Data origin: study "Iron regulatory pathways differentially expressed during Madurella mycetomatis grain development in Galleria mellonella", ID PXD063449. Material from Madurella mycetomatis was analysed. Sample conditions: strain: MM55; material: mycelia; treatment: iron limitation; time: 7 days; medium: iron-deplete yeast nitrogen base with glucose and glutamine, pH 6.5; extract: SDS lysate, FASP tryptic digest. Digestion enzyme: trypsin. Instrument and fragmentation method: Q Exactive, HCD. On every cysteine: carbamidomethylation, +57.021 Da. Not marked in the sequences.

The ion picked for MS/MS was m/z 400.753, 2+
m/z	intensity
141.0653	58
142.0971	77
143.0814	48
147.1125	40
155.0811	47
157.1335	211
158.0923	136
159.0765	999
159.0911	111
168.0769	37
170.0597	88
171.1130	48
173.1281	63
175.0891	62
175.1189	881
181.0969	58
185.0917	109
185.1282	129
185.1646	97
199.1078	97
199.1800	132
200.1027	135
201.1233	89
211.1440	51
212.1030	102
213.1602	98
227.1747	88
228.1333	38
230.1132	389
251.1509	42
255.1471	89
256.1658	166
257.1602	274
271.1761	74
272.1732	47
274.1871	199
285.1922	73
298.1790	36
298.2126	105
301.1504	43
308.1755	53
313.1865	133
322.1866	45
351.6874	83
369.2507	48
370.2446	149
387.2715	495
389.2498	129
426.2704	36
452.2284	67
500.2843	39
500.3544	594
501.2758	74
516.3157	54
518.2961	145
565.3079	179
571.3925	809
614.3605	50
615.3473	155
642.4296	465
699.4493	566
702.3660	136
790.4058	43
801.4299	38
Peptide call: TGAALIVR - 99%
Modified residues: none
Monoisotopic mass: 799.4916 Da
Matched intensity: 74%
Backbone bonds with an ion: 7 of 7
Source protein: glycine--tRNA ligase (MMYC01_209174, A0A175VUI8)
Location: 400-407
Assigned peaks:
b(2)-H2O 141.07
internal AA 143.08
internal AL-CO 157.13
y(1)-NH3 158.09
b(2) 159.08
y(1) 175.12
internal AL 185.13
internal IV-CO 185.16
internal LI-CO 199.18
internal GAA 200.10
b(3)-H2O 212.10
internal IV 213.16
internal LI 227.17
b(3) 230.11
internal AAL 256.17
y(2)-NH3 257.16
y(2) 274.19
internal ALI 298.21
b(4) 301.15
internal GAAL 313.19
internal AALI 369.25
y(3)-NH3 370.24
y(3) 387.27
y(4) 500.35
y(5) 571.39
y(6) 642.43
y(7) 699.45